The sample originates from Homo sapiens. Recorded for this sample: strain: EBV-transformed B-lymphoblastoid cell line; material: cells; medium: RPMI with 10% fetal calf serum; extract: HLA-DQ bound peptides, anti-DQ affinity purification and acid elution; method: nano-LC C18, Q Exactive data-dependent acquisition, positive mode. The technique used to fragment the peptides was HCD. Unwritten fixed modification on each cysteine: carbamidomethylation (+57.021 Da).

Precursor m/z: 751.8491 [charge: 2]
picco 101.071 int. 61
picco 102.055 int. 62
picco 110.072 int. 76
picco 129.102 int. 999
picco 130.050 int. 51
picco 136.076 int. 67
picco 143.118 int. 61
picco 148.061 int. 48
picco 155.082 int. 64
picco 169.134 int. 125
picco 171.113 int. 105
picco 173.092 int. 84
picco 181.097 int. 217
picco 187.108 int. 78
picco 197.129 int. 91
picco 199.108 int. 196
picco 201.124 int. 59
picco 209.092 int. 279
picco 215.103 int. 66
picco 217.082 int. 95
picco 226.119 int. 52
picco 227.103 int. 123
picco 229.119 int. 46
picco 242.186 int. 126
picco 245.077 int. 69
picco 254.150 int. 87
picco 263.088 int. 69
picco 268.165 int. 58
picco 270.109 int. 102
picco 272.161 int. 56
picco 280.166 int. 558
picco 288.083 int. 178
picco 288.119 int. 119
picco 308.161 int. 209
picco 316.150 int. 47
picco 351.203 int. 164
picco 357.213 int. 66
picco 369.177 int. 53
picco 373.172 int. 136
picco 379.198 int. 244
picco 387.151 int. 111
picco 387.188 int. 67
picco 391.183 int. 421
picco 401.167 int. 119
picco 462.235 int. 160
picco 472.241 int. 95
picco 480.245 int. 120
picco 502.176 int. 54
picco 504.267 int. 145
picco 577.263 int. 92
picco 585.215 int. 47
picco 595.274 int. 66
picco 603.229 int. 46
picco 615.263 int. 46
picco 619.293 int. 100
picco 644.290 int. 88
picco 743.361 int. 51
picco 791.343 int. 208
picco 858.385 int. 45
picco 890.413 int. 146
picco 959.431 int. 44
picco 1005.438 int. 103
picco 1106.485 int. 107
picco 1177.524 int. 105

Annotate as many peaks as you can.
102.055 a1, 130.050 y1-H2O, 148.061 y1, 199.108 a2, 209.092 b2-H2O, 227.103 b2, 245.077 y2-H2O, 254.150 VAT-H2O internal, 263.088 y2, 268.165 PVA internal, 270.109 ATD-H2O internal, 272.161 VAT internal, 288.083 GDD internal, 288.119 ATD internal, 308.161 b3-H2O, 316.150 TDV internal, 357.213 DLK internal, 373.172 y3-H2O, 379.198 b4-H2O, 387.151 DVGD internal, 387.188 VATD internal, 391.183 y3, 401.167 GDDL internal, 472.241 DDLK internal, 480.245 b5-H2O, 504.267 y4, 595.274 b6-H2O, 619.293 y5, 791.343 y7, 890.413 y8, 1005.438 y9, 1106.485 y10, 1177.524 y11

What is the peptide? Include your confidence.
EPVATDVGDDLKDE, probability 0.99

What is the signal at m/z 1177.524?
The peak at m/z 1177.524 is the ion y11, which here means the last 11 residues (ATDVGDDLKDE), charge 1+.

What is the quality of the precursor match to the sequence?
Error +3.5 ppm vs. calculated m/z 751.8465.

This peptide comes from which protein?
Spermatogenesis-associated protein 2 (SPATA2, Q9UM82), residues 277 to 290.